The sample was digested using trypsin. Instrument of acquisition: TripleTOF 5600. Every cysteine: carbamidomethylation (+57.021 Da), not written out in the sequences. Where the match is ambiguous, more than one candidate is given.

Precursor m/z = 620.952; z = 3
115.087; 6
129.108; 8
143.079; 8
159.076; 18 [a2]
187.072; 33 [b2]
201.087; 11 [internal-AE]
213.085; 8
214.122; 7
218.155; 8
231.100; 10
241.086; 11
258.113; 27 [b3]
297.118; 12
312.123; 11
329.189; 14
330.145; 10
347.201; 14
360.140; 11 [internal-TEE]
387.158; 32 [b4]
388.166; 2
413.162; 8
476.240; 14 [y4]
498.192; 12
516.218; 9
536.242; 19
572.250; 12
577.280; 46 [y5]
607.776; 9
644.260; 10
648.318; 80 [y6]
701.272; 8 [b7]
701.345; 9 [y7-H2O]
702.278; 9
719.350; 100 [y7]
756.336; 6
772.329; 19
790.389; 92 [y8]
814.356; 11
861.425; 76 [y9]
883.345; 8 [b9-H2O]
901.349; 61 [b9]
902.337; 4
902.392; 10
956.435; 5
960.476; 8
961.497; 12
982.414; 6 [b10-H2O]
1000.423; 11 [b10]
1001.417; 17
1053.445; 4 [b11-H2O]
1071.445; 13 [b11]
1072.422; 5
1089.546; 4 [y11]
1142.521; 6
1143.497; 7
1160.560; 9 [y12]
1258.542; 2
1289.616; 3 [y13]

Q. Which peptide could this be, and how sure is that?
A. DAAEGQEAEVAAAATEEAK [high, 99%]

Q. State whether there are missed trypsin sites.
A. None.